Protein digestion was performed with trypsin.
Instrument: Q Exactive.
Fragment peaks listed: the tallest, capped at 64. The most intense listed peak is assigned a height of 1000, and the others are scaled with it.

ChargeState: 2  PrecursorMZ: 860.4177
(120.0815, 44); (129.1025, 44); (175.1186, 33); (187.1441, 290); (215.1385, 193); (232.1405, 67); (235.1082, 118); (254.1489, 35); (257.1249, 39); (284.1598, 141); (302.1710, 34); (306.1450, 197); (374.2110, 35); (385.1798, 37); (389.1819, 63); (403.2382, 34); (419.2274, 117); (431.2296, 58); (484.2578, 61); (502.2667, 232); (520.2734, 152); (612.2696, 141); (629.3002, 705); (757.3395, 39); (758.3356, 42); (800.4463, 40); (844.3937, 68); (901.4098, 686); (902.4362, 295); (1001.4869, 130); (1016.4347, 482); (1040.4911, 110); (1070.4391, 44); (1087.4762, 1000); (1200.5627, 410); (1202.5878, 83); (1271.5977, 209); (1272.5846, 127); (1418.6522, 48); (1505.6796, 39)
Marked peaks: 120.0815: imm(F) | 175.1186: y1 | 187.1441: a2 | 215.1385: b2 | 232.1405: y2 | 235.1082: int SF | 284.1598: b3-H2O | 302.1710: b3 | 306.1450: int SFA | 419.2274: int LSFA | 431.2296: b4-H2O | 502.2667: b5-H2O | 520.2734: b5 | 612.2696: y6-NH3 | 629.3002: y6 | 844.3937: y8 | 901.4098: y9 | 1016.4347: y10 | 1070.4391: y11-NH3 | 1087.4762: y11 | 1200.5627: y12 | 1271.5977: y13 | 1418.6522: y14
ID: TLSFAIADGSQPGNEGR (99%)
Modifications: none | Elemental formula: C72H114N22O27 | Calculated monoisotopic mass: 1718.8224 Da | Observed mass: 1718.821 Da